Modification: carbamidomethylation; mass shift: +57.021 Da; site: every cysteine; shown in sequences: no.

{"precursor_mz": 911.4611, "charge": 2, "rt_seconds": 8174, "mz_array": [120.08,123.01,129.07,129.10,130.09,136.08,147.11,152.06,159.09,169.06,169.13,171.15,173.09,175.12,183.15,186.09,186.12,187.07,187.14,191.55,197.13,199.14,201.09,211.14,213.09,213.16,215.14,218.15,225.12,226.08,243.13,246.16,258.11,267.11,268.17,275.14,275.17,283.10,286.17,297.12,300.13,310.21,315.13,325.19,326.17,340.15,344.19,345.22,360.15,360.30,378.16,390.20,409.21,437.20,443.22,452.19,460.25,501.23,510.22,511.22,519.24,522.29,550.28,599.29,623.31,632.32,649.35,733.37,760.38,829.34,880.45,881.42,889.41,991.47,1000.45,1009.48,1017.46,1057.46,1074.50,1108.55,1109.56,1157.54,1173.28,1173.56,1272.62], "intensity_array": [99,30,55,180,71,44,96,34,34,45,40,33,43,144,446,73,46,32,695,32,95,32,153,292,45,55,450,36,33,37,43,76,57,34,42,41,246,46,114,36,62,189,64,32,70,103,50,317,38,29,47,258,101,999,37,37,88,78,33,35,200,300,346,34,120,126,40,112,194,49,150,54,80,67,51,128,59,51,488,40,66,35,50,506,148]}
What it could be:
  [-17.0265]-QLDPLVVGQEHYDVAR (high)
Mods: cyclisation to pyroglutamate on the N-terminus
Elemental formula: C81H124N22O26
Mass error: +1.1 ppm
Protein match: ATP synthase subunit beta (atpD, B4F0E7)
Position in protein: 344-359
Protein's organism: Proteus mirabilis
Measured neutral mass: 1820.908 Da
Order not shown by the fragments: Q1-L2
Identified fragments: 136.08 [immonium Y], 171.15 [int(VV-CO)], 175.12 [y1], 183.15 [int(PL-CO)], 186.09 [int(GQ)], 197.13 [a2], 199.14 [int(VV)], 211.14 [int(PL)], 213.09 [int(DP)], 213.16 [int(LV)], 225.12 [b2], 246.16 [y2], 258.11 [int(QE)], 267.11 [int(EH)], 297.12 [int(GQE-H2O)], 310.21 [int(PLV)], 315.13 [int(GQE)], 326.17 [int(LDP)], 340.15 [b3], 345.22 [y3], 378.16 [int(YDV)], 409.21 [a4], 437.20 [b4], 443.22 [y4-NH3], 460.25 [y4], 522.29 [a5], 550.28 [b5], 623.31 [y5], 632.32 [b6-NH3], 649.35 [b6], 733.37 [y13-NH3^2+], 760.38 [y6], 889.41 [y7], 1000.45 [y8-NH3], 1017.46 [y8], 1057.46 [y9-NH3], 1074.50 [y9], 1173.56 [y10], 1272.62 [y11]

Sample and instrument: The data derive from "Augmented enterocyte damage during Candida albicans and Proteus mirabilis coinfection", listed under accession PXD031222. The study covers Candida albicans and Proteus mirabilis HI4320. Enzyme: trypsin. Run on Q Exactive HF.